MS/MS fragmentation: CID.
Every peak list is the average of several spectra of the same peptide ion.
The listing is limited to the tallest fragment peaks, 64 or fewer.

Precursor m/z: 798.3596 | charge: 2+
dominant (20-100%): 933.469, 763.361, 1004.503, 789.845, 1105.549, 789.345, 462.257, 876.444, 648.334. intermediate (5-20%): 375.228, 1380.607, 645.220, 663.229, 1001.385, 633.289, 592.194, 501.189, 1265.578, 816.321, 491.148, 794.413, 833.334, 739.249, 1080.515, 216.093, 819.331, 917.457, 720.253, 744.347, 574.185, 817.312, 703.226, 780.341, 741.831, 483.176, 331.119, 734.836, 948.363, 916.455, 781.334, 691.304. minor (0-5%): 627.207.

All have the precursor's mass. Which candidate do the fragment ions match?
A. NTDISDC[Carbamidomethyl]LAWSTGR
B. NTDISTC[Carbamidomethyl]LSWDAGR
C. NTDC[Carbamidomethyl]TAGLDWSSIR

The answer is C.

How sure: 99%
Annotated peaks:
  216.093 b2
  331.119 b3
  375.228 y3
  462.257 y4
  491.148 b4
  574.185 b5-H2O
  592.194 b5
  633.289 y11++
  645.220 b6-H2O
  648.334 y5
  663.229 b6
  703.226 b7-NH3
  720.253 b7
  763.361 y6
  789.345 prec-H2O++
  789.845 prec-NH3++
  833.334 b8
  876.444 y7
  933.469 y8
  948.363 b9
  1004.503 y9
  1105.549 y10
  1265.578 y11
  1380.607 y12